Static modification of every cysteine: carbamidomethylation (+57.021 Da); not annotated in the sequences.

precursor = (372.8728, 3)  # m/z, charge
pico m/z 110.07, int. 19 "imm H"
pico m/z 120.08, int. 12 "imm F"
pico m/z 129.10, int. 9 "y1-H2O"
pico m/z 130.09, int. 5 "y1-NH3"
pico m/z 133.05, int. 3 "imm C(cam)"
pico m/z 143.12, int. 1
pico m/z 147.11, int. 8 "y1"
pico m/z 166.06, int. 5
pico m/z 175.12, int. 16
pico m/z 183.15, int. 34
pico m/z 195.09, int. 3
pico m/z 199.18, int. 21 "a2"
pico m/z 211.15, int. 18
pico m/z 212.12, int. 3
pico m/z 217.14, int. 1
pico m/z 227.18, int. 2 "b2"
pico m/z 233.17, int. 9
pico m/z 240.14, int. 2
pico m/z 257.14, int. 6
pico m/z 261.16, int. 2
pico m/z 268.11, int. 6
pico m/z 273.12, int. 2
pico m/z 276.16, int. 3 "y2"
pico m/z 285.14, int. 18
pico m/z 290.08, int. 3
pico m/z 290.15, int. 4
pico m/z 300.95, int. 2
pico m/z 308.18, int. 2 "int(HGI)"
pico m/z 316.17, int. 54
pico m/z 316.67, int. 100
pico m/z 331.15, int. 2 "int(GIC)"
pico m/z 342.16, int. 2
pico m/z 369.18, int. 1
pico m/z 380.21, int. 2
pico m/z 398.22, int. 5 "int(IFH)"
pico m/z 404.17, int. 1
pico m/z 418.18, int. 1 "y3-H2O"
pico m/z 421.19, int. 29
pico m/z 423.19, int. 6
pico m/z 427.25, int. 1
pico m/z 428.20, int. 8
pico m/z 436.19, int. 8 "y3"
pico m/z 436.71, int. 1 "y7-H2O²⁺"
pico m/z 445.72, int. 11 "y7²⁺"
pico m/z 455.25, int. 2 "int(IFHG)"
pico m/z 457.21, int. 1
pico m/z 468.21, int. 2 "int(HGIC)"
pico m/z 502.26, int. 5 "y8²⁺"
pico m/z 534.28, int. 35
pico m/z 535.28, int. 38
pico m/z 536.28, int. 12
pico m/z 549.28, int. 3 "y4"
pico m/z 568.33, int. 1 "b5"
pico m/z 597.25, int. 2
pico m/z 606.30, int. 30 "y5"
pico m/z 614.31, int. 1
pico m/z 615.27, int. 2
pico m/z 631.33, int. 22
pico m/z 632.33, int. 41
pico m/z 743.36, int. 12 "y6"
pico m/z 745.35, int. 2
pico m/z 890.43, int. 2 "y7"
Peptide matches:
1. LIFHGICEK | confident
Molecular formula: C51H81N13O13S
Calculated mass: 1115.5798 Da
Bonds covered: 8 of 8
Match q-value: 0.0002
From protein: Transcriptional regulator for iron transport and metabolism (fur, A0A1D2LIJ0)
Neutral mass: 1115.597 Da
Residues whose order the peaks leave open: none

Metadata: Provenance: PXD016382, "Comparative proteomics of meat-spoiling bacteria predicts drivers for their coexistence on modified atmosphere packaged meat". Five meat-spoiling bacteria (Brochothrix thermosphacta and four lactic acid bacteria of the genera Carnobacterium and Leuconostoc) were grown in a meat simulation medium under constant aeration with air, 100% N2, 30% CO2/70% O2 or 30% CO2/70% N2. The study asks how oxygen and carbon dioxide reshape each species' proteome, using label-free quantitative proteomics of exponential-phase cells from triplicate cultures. Experimental condition: material: bacterial cells; medium: meat simulation medium; time: exponential growth phase. Proteins were digested with trypsin. Spectra were acquired by HCD fragmentation; the instrument was Q Exactive HF-X.